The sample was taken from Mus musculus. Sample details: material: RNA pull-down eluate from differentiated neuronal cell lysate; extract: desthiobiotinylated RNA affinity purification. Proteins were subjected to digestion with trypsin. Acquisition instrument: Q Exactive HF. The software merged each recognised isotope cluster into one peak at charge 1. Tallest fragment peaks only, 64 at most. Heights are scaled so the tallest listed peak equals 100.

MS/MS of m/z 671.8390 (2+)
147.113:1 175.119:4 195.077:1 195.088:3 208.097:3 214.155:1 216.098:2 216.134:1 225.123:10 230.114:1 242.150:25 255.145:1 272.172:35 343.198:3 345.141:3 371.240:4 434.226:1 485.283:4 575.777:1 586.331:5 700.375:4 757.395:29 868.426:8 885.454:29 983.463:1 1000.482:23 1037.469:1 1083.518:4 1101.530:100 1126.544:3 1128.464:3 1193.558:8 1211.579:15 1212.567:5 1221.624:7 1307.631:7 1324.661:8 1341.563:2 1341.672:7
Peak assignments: {"175.119": "y1", "272.172": "y2", "371.240": "y3", "485.283": "y4", "586.331": "y5", "700.375": "y6", "757.395": "y7", "885.454": "y8", "1000.482": "y9", "1101.530": "y10", "242.150": "b2", "343.198": "b3", "255.145": "y2-NH3", "868.426": "y8-NH3", "434.226": "y8-H2O 2+", "983.463": "y9-NH3", "1083.518": "y10-H2O", "1211.579": "y11-H2O", "1212.567": "y11-NH3", "225.123": "b2-NH3", "214.155": "a2", "216.098": "internal-NT", "230.114": "internal-QT", "345.141": "internal-QTD"}
Likeliest peptide: IQTDQGNTNVPR [very strong]
Modifications: none | Molecular formula: C54H91N19O21 | Share of listed intensity explained: 85%